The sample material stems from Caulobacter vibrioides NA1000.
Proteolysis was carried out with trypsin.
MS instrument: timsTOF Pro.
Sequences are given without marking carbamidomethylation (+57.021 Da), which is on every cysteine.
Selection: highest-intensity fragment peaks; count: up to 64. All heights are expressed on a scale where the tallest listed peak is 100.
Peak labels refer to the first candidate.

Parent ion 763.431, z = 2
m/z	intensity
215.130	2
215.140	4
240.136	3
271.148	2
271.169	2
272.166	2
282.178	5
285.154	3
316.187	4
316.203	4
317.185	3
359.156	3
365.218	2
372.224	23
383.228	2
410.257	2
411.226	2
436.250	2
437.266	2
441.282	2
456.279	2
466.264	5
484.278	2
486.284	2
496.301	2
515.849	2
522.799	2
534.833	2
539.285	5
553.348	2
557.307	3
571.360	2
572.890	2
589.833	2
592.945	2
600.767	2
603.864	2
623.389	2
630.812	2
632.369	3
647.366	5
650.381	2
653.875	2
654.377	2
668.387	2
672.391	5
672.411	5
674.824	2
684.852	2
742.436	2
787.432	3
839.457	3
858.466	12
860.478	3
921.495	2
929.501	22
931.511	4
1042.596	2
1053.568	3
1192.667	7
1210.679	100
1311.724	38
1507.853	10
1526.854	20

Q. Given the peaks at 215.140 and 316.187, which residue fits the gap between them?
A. The gap comes to 101.047. The residue that fits is threonine (T), residue mass 101.048.

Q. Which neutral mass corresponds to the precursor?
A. Using (m/z − 1.00728) × 2, the mass is 1524.847 Da.

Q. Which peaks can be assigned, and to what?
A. 215.140 (b2), 316.187 (b3), 359.156 (internal AADT), 372.224 (y4), 383.228 (internal LTPA), 456.279 (a5), 466.264 (b5-H2O), 484.278 (b5), 539.285 (internal PAIAAD), 557.307 (y12 2+), 571.360 (y6), 647.366 (y14-H2O 2+), 650.381 (b7-H2O), 668.387 (b7), 672.411 (y7), 787.432 (y8), 858.466 (y9), 929.501 (y10), 1042.596 (y11), 1192.667 (y13-H2O), 1210.679 (y13), 1311.724 (y14)

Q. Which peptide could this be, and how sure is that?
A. TLTPAIAADTAKPAGK
Assignment confidence: firm

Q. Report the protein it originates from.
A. Serine protease, peptidase family S9A (CCNA_03802, A0A0H3CD87), residues 16 to 31.

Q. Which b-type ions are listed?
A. b2, b3, b5 and b7.

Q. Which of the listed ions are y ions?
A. y4, y6, y7, y8, y9, y10, y11, y12, y13 and y14.